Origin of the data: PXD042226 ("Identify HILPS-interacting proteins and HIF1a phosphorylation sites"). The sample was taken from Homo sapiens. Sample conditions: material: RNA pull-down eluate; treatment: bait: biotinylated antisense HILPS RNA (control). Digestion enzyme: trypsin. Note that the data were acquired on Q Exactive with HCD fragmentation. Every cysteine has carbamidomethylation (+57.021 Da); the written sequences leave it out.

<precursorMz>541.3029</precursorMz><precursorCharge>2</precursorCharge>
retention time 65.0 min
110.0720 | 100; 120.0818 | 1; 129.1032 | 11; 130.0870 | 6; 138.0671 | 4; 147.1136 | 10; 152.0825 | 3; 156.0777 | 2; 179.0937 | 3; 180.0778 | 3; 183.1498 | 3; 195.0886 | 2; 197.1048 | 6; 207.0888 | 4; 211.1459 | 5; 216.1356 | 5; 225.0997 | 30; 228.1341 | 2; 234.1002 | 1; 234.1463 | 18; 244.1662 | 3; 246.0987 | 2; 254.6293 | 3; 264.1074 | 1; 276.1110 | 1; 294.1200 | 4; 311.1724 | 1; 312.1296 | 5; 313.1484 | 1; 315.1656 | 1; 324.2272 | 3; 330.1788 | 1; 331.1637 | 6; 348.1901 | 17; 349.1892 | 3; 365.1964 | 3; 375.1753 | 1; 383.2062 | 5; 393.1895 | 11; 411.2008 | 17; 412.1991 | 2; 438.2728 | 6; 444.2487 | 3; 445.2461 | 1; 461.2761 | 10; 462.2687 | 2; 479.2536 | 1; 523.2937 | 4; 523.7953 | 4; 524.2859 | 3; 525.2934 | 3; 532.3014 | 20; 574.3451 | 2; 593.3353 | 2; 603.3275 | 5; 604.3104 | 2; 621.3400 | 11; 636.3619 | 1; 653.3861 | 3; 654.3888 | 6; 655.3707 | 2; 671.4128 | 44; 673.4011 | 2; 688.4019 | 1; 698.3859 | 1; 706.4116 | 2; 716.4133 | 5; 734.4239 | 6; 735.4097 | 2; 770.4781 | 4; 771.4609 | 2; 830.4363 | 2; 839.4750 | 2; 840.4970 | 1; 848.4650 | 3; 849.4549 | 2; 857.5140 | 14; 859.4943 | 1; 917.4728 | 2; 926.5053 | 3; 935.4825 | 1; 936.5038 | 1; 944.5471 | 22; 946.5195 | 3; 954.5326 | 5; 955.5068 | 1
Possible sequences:
1. HSSVPLLNSK: high, 99%
Modifications: none
Chemical formula: C47H80N14O15
Calculated mass: 1080.5928 Da
Error: -1.4 ppm
Share of listed intensity explained: 81%
Cleavages seen: 9 of 9
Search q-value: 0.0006
Neutral mass: 1080.591 Da
Residues whose order the peaks leave open: none
Matched peaks: Imm-H (110.0720), y1-H2O (129.1032), y1-NH3 (130.0870), y1 (147.1136), internal PL-CO (183.1498), a2 (197.1048), b2-H2O (207.0888), internal PL (211.1459), y2-H2O (216.1356), b2 (225.0997), internal LN (228.1341), y2 (234.1463), b5++ (254.6293), b3-H2O (294.1200), b6++ (311.1724), b3 (312.1296), internal LNS (315.1656), internal PLL (324.2272), y3-H2O (330.1788), y3-NH3 (331.1637), y3 (348.1901), a4 (383.2062), b4-H2O (393.1895), b4 (411.2008), internal PLLN (438.2728), y4-NH3 (444.2487), y4 (461.2761), prec-H2O++ (532.3014), b6-H2O (603.3275), b6 (621.3400), y6-NH3 (654.3888), y6 (671.4128), b7-H2O (716.4133), b7 (734.4239), y7 (770.4781), b8 (848.4650), y8 (857.5140), y9 (944.5471)